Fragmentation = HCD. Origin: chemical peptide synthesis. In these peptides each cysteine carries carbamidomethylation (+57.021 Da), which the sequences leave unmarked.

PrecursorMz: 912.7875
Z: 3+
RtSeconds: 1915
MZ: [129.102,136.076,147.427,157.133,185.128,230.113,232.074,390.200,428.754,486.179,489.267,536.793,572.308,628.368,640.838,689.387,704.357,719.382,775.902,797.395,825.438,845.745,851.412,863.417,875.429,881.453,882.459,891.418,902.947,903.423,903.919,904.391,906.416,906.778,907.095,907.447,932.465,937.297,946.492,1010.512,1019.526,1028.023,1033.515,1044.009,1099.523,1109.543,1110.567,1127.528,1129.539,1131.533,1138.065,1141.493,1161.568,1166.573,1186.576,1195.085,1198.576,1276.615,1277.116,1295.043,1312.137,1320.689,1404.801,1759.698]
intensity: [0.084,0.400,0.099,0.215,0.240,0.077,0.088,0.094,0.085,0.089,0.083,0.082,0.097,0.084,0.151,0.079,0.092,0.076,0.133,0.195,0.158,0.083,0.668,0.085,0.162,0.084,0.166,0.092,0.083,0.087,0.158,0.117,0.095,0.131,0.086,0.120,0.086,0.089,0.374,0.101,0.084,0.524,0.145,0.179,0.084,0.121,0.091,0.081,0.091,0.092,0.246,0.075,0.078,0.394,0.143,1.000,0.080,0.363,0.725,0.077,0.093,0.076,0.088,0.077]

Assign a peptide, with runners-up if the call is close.
1. LAYGGGYYQNVNGVHASEPVLESRR | 0.99

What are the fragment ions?
imm(Y) at 136.076; a2 at 157.133; b2 at 185.128; y7(2+) at 428.754; y9(2+) at 536.793; y10(2+) at 572.308; y11(2+) at 640.838; y14(2+) at 775.902; y15(2+) at 825.438; y23(3+) at 851.412; y16(2+) at 882.459; precursor-H2O(3+) at 906.778; y17(2+) at 946.492; y18(2+) at 1028.023; y19(2+) at 1109.543; y20-NH3(2+) at 1129.539; y20(2+) at 1138.065; y21(2+) at 1166.573; y22(2+) at 1195.085; y23(2+) at 1276.615; y23(2+)+i at 1277.116; y24(2+) at 1312.137